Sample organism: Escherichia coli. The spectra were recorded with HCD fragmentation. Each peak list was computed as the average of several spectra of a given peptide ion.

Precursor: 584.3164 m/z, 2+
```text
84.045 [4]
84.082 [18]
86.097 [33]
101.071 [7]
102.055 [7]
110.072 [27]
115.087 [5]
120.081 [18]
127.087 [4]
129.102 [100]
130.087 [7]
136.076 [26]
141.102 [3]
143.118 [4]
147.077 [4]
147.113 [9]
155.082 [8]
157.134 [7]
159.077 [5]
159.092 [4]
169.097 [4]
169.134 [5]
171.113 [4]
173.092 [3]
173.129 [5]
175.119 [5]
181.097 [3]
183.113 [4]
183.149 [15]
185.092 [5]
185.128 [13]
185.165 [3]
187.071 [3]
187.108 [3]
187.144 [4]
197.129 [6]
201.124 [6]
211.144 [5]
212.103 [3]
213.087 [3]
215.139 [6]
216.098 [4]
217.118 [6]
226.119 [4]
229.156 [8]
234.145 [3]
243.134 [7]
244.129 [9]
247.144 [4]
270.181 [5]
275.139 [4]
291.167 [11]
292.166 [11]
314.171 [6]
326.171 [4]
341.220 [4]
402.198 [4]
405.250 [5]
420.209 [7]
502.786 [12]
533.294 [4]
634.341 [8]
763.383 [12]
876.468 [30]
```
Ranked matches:
- YKLETIEGSK (prob. 0.80)
- YKLETLEGSK (prob. 0.15)
Assigned peaks for the leading candidate:
84.045: E-18 immonium
84.082: K-17 immonium
86.097: L/I immonium
102.055: E immonium
129.102: y1-18
130.087: y1-17
136.076: Y immonium
147.113: y1
217.118: y2-17
234.145: y2
275.139: b2-17
291.167: y3
292.166: b2
402.198: y4-18
405.250: b3
420.209: y4
502.786: y9^2+
533.294: y5
634.341: y6
763.383: y7
876.468: y8